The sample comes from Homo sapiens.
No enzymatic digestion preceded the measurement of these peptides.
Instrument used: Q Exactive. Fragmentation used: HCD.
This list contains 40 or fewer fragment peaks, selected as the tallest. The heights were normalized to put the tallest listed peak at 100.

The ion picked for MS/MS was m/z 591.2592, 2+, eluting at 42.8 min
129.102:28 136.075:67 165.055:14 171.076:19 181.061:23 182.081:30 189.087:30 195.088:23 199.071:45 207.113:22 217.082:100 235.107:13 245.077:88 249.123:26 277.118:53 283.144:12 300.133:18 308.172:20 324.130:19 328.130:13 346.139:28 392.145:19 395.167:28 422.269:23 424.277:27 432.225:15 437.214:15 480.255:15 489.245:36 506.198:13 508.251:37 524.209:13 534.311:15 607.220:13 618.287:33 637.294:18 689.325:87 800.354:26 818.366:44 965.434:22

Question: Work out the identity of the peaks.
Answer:
  182.081 y1
  432.225 y3
  489.245 y4
  618.287 y5
  689.325 y6
  818.366 y7
  965.434 y8
  217.082 b2
  800.354 y7-H2O
  199.071 b2-H2O
  346.139 b3-H2O
  189.087 a2
  195.088 GH internal
  207.113 SF-CO internal
  235.107 SF internal
  249.123 FE-CO internal
  277.118 FE internal
  308.172 GHL internal
  324.130 EGH internal
  395.167 AEGH internal
  437.214 EGHL internal
  136.075 imm Y

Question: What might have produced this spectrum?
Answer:
1) ESFEAEGHLY, 99%

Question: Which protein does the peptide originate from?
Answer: Serine/threonine-protein kinase Nek3 (NEK3, P51956), residues 67 to 76.

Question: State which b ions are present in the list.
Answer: b2.

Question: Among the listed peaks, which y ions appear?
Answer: y1, y3, y4, y5, y6, y7 and y8.